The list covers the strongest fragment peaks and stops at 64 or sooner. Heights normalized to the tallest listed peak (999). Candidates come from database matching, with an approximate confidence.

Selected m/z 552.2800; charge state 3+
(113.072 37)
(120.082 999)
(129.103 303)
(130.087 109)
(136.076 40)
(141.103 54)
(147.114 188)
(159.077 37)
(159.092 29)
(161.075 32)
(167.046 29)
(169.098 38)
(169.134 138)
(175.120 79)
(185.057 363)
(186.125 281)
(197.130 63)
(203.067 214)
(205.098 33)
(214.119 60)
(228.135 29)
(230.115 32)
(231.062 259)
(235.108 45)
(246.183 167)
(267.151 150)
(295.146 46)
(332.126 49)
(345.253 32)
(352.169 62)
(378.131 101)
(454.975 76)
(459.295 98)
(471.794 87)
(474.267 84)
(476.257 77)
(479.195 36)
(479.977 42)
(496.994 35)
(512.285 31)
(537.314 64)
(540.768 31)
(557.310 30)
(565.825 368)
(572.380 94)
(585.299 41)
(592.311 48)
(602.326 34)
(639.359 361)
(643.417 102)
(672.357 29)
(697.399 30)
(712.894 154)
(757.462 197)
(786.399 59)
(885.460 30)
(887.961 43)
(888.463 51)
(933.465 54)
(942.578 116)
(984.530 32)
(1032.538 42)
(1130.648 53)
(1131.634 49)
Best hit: DDFFGMGKEVGNLLL (high, 90%)
Modifications: none; Monoisotopic mass: 1653.8072 Da; Matched intensity: 53%; Backbone bonds with an ion: 6 of 14; Protein: C-Jun-amino-terminal kinase-interacting protein 3 (MAPK8IP3, Q9UPT6); Protein's organism: Homo sapiens; Observed mass: 1653.818 Da
What each peak is: 120.082: imm F; 565.825: y11^2+; 639.359: y12^2+; 186.125: internal GK; 231.062: b2; 203.067: a2; 757.462: y7; 712.894: y13^2+; 267.151: internal FF-CO; 942.578: y9; 378.131: b3; 471.794: y9^2+; 537.314: y10^2+; 352.169: internal FFG; 1130.648: y11; 295.146: internal FF; 205.098: internal FG; 557.310: y11-NH3^2+; 228.135: internal NL

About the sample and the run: The material is from Homo sapiens. Fragmentation | HCD.